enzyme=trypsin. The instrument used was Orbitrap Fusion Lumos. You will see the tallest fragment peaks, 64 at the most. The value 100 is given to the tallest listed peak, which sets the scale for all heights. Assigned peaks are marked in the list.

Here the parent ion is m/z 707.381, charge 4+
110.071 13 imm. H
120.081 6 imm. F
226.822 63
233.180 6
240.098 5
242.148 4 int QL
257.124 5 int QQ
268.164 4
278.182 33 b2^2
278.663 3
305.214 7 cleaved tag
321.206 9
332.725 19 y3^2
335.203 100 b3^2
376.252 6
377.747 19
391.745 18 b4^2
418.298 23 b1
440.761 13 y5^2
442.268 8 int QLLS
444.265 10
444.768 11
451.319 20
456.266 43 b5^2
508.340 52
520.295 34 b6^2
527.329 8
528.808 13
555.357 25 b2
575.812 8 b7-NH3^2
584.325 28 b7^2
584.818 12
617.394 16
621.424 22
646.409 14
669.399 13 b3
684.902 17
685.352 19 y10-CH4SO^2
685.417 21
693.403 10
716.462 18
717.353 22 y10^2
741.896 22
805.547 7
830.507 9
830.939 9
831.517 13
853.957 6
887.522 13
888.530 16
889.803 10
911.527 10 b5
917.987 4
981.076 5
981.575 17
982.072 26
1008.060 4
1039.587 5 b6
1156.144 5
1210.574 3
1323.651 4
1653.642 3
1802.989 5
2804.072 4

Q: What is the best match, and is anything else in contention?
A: [+304.2071]-LHNIEQQLLSM[+15.9949]FGDTDGK[+304.2071]R
Probability correct: 0.99

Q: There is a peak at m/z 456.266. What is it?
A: m/z 456.266 is identified as b5^2, representing the first 5 residues (LHNIE), charge 2+.

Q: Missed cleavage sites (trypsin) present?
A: 1 left uncut: after K18.